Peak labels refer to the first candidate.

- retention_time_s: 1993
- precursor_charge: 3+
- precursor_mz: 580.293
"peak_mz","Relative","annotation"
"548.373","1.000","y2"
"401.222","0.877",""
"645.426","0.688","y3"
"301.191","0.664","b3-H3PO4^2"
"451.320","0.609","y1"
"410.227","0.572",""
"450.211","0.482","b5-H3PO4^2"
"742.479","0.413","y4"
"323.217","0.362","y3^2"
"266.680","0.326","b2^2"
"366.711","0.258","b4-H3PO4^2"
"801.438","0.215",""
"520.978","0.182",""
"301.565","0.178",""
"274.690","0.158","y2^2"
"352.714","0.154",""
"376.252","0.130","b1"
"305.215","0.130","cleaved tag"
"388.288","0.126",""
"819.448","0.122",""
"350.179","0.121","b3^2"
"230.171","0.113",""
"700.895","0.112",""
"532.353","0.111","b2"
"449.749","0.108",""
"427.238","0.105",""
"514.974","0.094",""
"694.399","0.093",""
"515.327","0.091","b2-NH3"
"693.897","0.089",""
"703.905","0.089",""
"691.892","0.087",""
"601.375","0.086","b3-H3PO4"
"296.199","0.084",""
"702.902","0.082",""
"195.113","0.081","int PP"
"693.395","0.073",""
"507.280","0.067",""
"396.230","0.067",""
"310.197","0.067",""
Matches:
#1 (tmtpro)-ARS(ph)MS(ph)PPPK(tmtpro): 0.99
Modified residues: a TMTpro tag on the N-terminus, phosphorylation on S3, phosphorylation on S5 and a TMTpro tag on K9; Formula: C57[13C]14H123N15[15N]4O24P2S; Calculated mass: 1737.8535 Da; Explained intensity: 60%; Protein's organism: Mus musculus

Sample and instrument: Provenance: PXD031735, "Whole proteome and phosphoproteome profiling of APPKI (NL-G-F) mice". Sampled organism(s): Mus musculus. Conditions of this sample: material: brain. Cleavage enzyme: trypsin. Spectra from Q Exactive HF, fragmentation method HCD.